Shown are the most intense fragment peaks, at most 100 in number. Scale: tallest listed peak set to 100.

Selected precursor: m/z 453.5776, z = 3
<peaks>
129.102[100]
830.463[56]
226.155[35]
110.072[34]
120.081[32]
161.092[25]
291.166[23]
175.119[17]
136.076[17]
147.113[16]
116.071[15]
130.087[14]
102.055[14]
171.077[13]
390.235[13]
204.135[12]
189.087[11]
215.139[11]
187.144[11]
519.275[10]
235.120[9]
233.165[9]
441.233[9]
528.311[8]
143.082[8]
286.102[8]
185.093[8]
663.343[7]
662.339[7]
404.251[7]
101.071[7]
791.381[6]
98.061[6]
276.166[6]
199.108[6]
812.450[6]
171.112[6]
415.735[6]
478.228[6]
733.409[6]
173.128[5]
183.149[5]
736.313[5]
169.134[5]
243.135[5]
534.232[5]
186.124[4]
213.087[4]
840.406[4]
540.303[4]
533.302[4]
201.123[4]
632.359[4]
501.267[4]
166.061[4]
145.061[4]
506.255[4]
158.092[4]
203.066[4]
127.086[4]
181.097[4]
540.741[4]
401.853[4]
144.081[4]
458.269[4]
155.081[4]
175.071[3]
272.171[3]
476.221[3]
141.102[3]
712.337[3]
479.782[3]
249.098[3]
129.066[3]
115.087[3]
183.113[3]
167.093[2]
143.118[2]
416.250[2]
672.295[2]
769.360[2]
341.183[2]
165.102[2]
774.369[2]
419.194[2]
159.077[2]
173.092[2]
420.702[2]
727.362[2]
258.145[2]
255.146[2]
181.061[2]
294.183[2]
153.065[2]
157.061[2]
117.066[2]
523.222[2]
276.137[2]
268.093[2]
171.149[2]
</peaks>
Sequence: TSDPKPTIEVSGK
Reliability: 0.99
PTMs: none | Theoretical neutral mass: 1357.7089 Da | Precursor error: +1.5 ppm | Intensity explained: 46% | Bond coverage: 11 of 12 | Organism: Homo sapiens | Precursor neutral mass: 1357.711 Da | Order taken from the database: T1-S2
Fragment assignments: immonium E at 102.06, y1-H2O at 129.10, y1-NH3 at 130.09, y1 at 147.11, a2 at 161.09, b2-H2O at 171.08, y2-H2O at 186.12, b2 at 189.09, y2 at 204.14, b3-H2O at 286.10, y3 at 291.17, int DPK at 341.18, y4 at 390.24, y8++ at 415.74, int PTIE at 441.23, y9++ at 479.78, y5-H2O at 501.27, y5 at 519.28, y10++ at 528.31, int PTIEV at 540.30, y6 at 632.36, b7 at 727.36, y7 at 733.41, y8-H2O at 812.45, y8 at 830.46

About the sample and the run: The biological material was derived from Homo sapiens. Method used for fragmentation: HCD.